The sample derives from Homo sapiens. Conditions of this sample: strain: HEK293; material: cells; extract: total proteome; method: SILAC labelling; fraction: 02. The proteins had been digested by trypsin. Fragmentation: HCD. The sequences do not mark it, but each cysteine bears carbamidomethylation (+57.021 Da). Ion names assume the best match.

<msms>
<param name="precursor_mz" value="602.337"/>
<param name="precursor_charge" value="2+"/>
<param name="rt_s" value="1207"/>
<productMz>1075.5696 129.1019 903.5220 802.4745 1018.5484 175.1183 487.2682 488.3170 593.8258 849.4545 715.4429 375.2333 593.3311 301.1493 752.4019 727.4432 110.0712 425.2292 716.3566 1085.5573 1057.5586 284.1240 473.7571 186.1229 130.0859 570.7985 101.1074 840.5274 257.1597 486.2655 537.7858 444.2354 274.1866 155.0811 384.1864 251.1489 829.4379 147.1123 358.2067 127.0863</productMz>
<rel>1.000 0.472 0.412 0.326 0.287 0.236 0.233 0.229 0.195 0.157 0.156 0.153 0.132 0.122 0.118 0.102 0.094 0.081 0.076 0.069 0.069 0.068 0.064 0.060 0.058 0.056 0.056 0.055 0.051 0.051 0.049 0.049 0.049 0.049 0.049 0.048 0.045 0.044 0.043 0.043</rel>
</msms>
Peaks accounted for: {"101.1074": "a1", "175.1183": "y1", "186.1229": "b2", "257.1597": "y2-NH3", "274.1866": "y2", "284.1240": "b3-NH3", "301.1493": "b3", "358.2067": "y3-NH3", "375.2333": "y3", "384.1864": "b4-H2O", "488.3170": "y4", "593.3311": "precursor-H2O 2+", "593.8258": "precursor-NH3 2+", "715.4429": "y6", "716.3566": "b7", "802.4745": "y7", "829.4379": "b8", "903.5220": "y8", "1018.5484": "y9", "1057.5586": "y10-H2O", "1075.5696": "y10"}
Interpretation: KGDTSNIITVR
Confidence: 0.99
Modified residues: none | Elemental formula: C50H90N16O18 | Calculated mass: 1202.6619 Da | Share of listed intensity explained: 67% | Species: Homo sapiens | Observed mass: 1202.659 Da | Order taken from the database: N6-I7